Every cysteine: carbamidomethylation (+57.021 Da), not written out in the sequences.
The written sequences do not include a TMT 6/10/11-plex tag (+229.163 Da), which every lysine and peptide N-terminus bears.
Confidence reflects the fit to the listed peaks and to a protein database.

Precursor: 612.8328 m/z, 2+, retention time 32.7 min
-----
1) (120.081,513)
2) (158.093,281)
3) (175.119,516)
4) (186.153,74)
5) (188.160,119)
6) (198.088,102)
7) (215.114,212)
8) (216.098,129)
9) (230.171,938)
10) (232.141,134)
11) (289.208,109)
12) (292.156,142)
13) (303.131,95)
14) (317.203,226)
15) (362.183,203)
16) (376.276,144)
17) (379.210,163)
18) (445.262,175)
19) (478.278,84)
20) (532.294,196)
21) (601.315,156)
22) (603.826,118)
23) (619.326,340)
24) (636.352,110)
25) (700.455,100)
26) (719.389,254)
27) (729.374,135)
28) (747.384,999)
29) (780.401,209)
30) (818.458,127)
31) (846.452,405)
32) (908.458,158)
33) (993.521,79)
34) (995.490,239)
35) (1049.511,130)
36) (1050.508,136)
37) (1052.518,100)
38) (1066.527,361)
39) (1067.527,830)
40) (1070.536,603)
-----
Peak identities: 175.12 [y1], 232.14 [y2], 379.21 [y3], 478.28 [y4], 780.40 [y7], 908.46 [y8], 317.20 [b1], 445.26 [b2], 532.29 [b3], 619.33 [b4], 747.38 [b5], 846.45 [b6], 993.52 [b7], 158.09 [y1-NH3], 215.11 [y2-NH3], 362.18 [y3-NH3], 601.32 [b4-H2O], 729.37 [b5-H2O], 289.21 [a1], 719.39 [a5], 818.46 [a6], 603.83 [precursor-H2O++], 198.09 [int(QS-H2O)], 216.10 [int(QS)], 303.13 [int(QSS)], 120.08 [imm(F)], 230.17 [cleaved tag]
Leading candidate: SQSSQVFGR [99%]
Calculated mass: 1223.6461 Da | Explained intensity: 70% | Bond coverage: 8 of 8 | From protein: Neurofilament light polypeptide (Nefl, P08551) | Protein positions: 414-422 | Protein's organism: Mus musculus | Measured neutral mass: 1223.651 Da

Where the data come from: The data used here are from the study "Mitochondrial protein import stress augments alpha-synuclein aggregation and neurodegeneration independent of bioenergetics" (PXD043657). Species sampled: Mus musculus. Sample conditions: material: spinal cord, Triton X-100 insoluble fraction; extract: 0.5% Triton X-100 insoluble fraction. Digestion was done with trypsin. Instrument | Orbitrap Fusion Lumos.